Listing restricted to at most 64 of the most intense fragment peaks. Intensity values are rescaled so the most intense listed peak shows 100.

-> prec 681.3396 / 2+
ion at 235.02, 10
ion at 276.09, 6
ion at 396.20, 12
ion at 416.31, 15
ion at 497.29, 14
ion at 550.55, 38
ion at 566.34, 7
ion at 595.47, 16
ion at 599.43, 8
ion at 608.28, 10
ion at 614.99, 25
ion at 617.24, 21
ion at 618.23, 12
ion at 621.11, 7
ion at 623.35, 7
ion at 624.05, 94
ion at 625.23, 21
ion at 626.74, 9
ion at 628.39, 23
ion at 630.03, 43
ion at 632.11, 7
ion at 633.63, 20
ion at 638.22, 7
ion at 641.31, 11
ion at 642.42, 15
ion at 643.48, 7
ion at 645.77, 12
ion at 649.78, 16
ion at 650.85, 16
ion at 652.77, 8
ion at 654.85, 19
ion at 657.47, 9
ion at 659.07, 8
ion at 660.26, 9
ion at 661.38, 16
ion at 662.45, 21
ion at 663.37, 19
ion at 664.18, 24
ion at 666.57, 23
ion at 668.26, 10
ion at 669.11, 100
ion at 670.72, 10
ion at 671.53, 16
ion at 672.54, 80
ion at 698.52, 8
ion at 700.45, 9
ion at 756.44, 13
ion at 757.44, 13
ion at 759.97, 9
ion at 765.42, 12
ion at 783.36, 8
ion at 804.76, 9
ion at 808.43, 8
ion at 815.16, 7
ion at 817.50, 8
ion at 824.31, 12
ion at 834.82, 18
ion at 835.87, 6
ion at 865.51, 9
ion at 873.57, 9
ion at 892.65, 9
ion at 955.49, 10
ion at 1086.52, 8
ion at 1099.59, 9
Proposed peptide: DFGSFEKFKEK
Confidence: 95%
PTMs: none
Explained intensity: 27%
Bonds covered: 5 of 10
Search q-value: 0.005
Protein: Superoxide dismutase [Mn], mitochondrial (Sod2, P09671)
Location: 124-134
Stretches of unproven order: G3-S4, E6-K9, E10-K11
Ion assignments:
ion at 235.02, 10 <a2>
ion at 276.09, 6 <y2>
ion at 396.20, 12 <none>
ion at 416.31, 15 <none>
ion at 497.29, 14 <none>
ion at 550.55, 38 <y9^2>
ion at 566.34, 7 <none>
ion at 595.47, 16 <none>
ion at 599.43, 8 <none>
ion at 608.28, 10 <none>
ion at 614.99, 25 <none>
ion at 617.24, 21 <none>
ion at 618.23, 12 <none>
ion at 621.11, 7 <none>
ion at 623.35, 7 <none>
ion at 624.05, 94 <y10^2>
ion at 625.23, 21 <none>
ion at 626.74, 9 <none>
ion at 628.39, 23 <none>
ion at 630.03, 43 <none>
ion at 632.11, 7 <none>
ion at 633.63, 20 <none>
ion at 638.22, 7 <none>
ion at 641.31, 11 <none>
ion at 642.42, 15 <none>
ion at 643.48, 7 <none>
ion at 645.77, 12 <none>
ion at 649.78, 16 <none>
ion at 650.85, 16 <none>
ion at 652.77, 8 <none>
ion at 654.85, 19 <none>
ion at 657.47, 9 <none>
ion at 659.07, 8 <none>
ion at 660.26, 9 <none>
ion at 661.38, 16 <y5-H2O>
ion at 662.45, 21 <none>
ion at 663.37, 19 <none>
ion at 664.18, 24 <none>
ion at 666.57, 23 <none>
ion at 668.26, 10 <none>
ion at 669.11, 100 <none>
ion at 670.72, 10 <none>
ion at 671.53, 16 <none>
ion at 672.54, 80 <precursor-H2O^2>
ion at 698.52, 8 <none>
ion at 700.45, 9 <none>
ion at 756.44, 13 <none>
ion at 757.44, 13 <none>
ion at 759.97, 9 <none>
ion at 765.42, 12 <none>
ion at 783.36, 8 <a7>
ion at 804.76, 9 <none>
ion at 808.43, 8 <y6>
ion at 815.16, 7 <none>
ion at 817.50, 8 <none>
ion at 824.31, 12 <none>
ion at 834.82, 18 <none>
ion at 835.87, 6 <none>
ion at 865.51, 9 <none>
ion at 873.57, 9 <none>
ion at 892.65, 9 <none>
ion at 955.49, 10 <y7>
ion at 1086.52, 8 <b9>
ion at 1099.59, 9 <y9>

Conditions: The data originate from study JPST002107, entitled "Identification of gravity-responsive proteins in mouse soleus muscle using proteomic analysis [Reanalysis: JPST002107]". Sample origin: Mus musculus. Digestion: trypsin. Instrument: LTQ Orbitrap Elite; fragmentation: CID. The fragment scans are low resolution (about ±0.5 m/z).